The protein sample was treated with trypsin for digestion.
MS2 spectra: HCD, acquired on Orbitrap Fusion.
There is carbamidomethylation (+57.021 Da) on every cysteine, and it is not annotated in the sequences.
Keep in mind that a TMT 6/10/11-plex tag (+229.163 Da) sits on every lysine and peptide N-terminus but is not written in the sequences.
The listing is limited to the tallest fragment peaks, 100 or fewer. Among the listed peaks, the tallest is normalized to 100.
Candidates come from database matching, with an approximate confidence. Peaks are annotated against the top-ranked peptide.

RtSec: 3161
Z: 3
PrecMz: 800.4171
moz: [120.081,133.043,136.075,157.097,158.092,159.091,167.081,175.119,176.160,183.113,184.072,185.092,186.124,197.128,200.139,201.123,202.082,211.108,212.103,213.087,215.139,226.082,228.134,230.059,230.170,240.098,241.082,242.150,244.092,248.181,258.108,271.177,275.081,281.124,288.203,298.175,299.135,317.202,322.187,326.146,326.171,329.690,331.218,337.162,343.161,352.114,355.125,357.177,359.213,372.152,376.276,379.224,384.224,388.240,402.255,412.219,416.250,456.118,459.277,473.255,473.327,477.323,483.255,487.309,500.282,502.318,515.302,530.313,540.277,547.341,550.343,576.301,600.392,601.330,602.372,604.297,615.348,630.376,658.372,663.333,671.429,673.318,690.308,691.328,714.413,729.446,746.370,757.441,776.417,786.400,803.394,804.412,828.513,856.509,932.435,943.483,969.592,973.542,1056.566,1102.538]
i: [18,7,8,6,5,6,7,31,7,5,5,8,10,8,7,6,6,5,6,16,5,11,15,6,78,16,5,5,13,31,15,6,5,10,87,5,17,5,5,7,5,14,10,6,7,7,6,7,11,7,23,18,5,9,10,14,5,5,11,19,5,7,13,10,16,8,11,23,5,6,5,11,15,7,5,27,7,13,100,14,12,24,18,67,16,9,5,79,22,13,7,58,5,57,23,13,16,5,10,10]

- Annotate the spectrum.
  * 158.092 = y1-NH3
* 175.119 = y1
* 230.170 = cleaved tag
* 271.177 = y2-NH3
* 281.124 = int. PSN-H2O
* 288.203 = y2
* 298.175 = int. SLP
* 299.135 = int. PSN
* 326.171 = int. PDI
* 331.218 = a1
* 343.161 = int. LND
* 359.213 = b1
* 412.219 = int. LPSN
* 473.255 = b2
* 483.255 = y4-NH3
* 500.282 = y4
* 540.277 = int. PSNLQ
* 576.301 = a3
* 601.330 = y5
* 604.297 = b3
* 663.333 = a4
* 673.318 = b4-H2O
* 691.328 = b4
* 714.413 = y6
* 776.417 = a5
* 786.400 = b5-H2O
* 804.412 = b5
* 943.483 = y8
* 1056.566 = y9
* 1102.538 = b8

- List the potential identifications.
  {"ENMSLPSNLQLNDLTPDIR": "high"}

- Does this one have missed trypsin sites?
  No missed sites.